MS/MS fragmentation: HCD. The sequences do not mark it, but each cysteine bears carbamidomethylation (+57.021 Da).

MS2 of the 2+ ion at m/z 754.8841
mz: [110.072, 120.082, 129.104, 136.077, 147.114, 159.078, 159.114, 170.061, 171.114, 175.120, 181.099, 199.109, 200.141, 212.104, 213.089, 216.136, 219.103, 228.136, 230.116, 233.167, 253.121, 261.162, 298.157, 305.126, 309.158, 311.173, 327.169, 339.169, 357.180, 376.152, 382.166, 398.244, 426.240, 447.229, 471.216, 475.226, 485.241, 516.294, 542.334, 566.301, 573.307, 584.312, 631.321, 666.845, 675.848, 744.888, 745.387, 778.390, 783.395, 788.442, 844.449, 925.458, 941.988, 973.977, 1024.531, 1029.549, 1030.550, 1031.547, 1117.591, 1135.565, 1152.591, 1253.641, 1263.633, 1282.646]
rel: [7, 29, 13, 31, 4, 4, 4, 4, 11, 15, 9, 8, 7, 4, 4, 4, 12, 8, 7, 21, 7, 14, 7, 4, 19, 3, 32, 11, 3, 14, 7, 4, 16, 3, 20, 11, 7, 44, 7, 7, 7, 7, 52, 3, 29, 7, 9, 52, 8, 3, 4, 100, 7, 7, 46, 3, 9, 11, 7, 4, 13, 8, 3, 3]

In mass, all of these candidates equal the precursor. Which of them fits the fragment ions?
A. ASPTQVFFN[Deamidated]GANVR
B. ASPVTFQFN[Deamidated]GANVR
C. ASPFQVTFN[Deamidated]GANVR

A

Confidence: 0.99
Peaks accounted for: immonium F at 120.082 | b2 at 159.078 | int. PT-CO at 171.114 | y1 at 175.120 | int. PT-H2O at 181.099 | int. PT at 199.109 | int. TQ-H2O at 212.104 | a3 at 228.136 | int. TQ at 230.116 | int. PTQ-H2O at 309.158 | int. PTQ at 327.169 | b4-H2O at 339.169 | b4 at 357.180 | int. PTQV at 426.240 | b5 at 485.241 | y5 at 516.294 | b6-H2O at 566.301 | int. PTQVF at 573.307 | b6 at 584.312 | y6 at 631.321 | y12-H2O²⁺ at 666.845 | y12²⁺ at 675.848 | y7 at 778.390 | y8 at 925.458 | y9 at 1024.531 | y10-NH3 at 1135.565 | y10 at 1152.591 | y11 at 1253.641